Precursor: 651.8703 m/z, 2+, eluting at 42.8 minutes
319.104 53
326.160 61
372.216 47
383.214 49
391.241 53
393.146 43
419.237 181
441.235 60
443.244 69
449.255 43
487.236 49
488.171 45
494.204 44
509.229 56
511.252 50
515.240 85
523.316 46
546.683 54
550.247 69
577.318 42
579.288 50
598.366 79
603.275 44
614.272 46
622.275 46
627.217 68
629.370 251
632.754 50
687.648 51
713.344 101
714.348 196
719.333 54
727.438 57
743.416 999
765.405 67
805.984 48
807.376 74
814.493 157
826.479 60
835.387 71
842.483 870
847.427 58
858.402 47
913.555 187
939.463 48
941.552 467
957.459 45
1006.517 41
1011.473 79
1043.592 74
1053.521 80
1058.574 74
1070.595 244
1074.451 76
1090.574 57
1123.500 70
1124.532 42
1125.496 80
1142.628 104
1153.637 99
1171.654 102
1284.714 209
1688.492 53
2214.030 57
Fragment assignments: 419.237 = b3 +RYV | 629.370 = b5 +PI | 743.416 = b6 +N | 372.216 = b6^2+ | 842.483 = b7 +V | 941.552 = b8 +V | 1070.595 = b9 +E | 1171.654 = b10 +T | 443.244 = y4-H2O | 1153.637 = b10-H2O | 577.318 = b10-H2O^2+ | 391.241 = a3 | 814.493 = a7 | 913.555 = a8 | 523.316 = int(PINVV)
Assignment: RYVPINVVETL (0.99)
PTMs: none
Chemical formula: C60H99N15O17
Monoisotopic mass: 1301.7343 Da
Cleavages seen: 7 of 10
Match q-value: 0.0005

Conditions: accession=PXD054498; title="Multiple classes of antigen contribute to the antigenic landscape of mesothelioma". The analysed material came from Homo sapiens. A protease was not used on the sample before the peptides were measured. Run on Bruker Daltonics timsTOF series.